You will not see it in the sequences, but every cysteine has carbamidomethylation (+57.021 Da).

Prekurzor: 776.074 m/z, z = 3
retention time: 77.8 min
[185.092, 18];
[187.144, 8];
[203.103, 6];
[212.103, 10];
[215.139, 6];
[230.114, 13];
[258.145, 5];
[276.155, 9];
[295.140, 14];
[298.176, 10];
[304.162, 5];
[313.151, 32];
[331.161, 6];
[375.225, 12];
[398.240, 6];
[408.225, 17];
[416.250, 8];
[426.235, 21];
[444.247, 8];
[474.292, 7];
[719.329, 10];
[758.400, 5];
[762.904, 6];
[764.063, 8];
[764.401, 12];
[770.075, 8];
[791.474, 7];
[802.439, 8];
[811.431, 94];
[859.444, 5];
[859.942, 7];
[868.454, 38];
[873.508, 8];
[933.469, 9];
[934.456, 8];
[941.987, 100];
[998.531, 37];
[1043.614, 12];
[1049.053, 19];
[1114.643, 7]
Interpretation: GATTLFNPGTDHAGIATQVVVEK
How sure: 0.99
PTMs: none; Molecular formula: C102H164N28O34; Explained intensity: 82%; Bonds covered: 12 of 22; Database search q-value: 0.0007; Source protein: Cap-specific mRNA (nucleoside-2'-O-)-methyltransferase 2 (WBGene00118197, A0A2A6BF34); Species: Pristionchus pacificus; Order not fixed by the main ion series: G1-T3, G9-H12, G14-I15, A16-V19, E22-K23
Annotated peaks:
m/z 185.092: TT-H2O internal
m/z 187.144: TL-CO internal
m/z 203.103: TT internal
m/z 212.103: b3-H2O
m/z 215.139: TL internal
m/z 230.114: b3
m/z 258.145: y2-H2O
m/z 276.155: y2
m/z 313.151: b4-H2O
m/z 331.161: b4
m/z 375.225: y3
m/z 416.250: a5
m/z 426.235: b5-H2O
m/z 444.247: b5
m/z 474.292: y4
m/z 762.904: y15++
m/z 770.075: p-H2O+++
m/z 811.431: y16++
m/z 859.942: y17-NH3++
m/z 868.454: y17++
m/z 873.508: y8
m/z 933.469: y18-NH3++
m/z 941.987: y18++
m/z 998.531: y19++
m/z 1043.614: y10
m/z 1049.053: y20++
m/z 1114.643: y11

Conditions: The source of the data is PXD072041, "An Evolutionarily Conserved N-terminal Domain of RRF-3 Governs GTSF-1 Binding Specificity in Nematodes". The study's record names Caenorhabditis briggsae and Pristionchus pacificus. Protease for the digest: trypsin. The fragmentation method was HCD, and the measurements were made on Q Exactive Plus.